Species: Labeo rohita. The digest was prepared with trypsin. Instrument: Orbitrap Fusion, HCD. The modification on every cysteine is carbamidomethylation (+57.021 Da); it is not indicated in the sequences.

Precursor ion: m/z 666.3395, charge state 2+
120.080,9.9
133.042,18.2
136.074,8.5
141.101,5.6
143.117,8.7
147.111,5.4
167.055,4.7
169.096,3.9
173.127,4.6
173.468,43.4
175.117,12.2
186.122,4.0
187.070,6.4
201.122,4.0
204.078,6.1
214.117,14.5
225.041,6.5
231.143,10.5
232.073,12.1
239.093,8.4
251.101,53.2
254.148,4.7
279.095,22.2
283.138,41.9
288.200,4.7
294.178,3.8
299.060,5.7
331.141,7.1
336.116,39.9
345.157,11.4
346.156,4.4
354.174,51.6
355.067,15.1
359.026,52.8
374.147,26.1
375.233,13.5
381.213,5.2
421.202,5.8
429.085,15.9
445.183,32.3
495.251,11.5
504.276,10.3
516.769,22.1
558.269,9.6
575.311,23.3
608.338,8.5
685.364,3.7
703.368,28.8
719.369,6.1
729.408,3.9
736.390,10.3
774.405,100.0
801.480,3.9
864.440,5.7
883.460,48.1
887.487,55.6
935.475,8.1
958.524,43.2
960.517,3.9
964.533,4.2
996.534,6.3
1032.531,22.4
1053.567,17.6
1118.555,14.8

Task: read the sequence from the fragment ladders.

For the precursor at m/z 666.3395 in charge state 2+, the neutral mass is 1330.664 Da.

The y ions, taken from the C-terminus, build up from water plus a proton (19.018):
y1 147.111: +128.093 = K
y2 294.178: +147.067 = F
y3 381.213: +87.035 = S
y4 495.251: +114.038 = N
y5 608.338: +113.087 = L/I
y6 736.390: +128.052 = Q
y7 883.460: +147.070 = F
y8 996.534: +113.074 = L/I
y9 1053.567: +57.033 = G
Beyond the last y ion, up to the whole peptide (MH+): 278.10 = a gap, perhaps D + Y, or F + M

b series, N-terminal residue first, counted from a proton (1.007):
b2 279.095: +278.088 = a gap, perhaps D + Y, or M + M(+15.99)
b3 336.116: +57.021 = G

Result: [278.088]GLFQLNSFK, incomplete where a mass is shown. Any L could be I.

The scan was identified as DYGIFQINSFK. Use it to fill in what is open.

278.088 Da is DY, whose residues add up to 278.090.
The whole peptide comes to 1330.656 Da, against 1330.664 measured.

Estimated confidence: fairly confident
Matched peaks: {"147.111": "y1", "294.178": "y2", "381.213": "y3", "495.251": "y4", "608.338": "y5", "736.390": "y6", "883.460": "y7", "996.534": "y8", "1053.567": "y9", "279.095": "b2", "336.116": "b3", "719.369": "y6-NH3", "251.101": "a2", "120.080": "F immonium", "136.074": "Y immonium"}